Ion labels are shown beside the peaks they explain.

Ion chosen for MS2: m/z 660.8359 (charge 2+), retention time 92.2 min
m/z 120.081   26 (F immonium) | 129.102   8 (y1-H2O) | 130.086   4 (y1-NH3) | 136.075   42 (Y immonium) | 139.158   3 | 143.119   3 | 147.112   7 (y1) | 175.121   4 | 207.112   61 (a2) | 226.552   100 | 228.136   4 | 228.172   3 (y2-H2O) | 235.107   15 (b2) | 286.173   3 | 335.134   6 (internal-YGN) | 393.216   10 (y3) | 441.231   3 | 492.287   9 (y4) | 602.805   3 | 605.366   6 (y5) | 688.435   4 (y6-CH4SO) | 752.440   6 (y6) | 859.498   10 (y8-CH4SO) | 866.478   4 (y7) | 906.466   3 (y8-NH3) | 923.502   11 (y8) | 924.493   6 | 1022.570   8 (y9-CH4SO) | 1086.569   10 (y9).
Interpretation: SFYGNFLVM(ox)VK (confident, 99%)
Modifications: oxidation on M9
Elemental formula: C63H93N13O16S
Precursor mass error: -0.9 ppm
Explained intensity: 66%
Backbone bonds with an ion: 8 of 10
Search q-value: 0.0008
Protein match: Probable glycine dehydrogenase (decarboxylating) subunit 2 (gcvPB, A0ABX5QRC0)
Position in protein: 317-327
Observed mass: 1319.657 Da
Stretches of unproven order: S1-F2, M9-V10

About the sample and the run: Species of origin: Fervidobacterium changbaicum. Sample details: strain: CBS-1; genome: CP026721. Digestion of the proteins employed trypsin. Spectra were acquired on Orbitrap Exploris 480.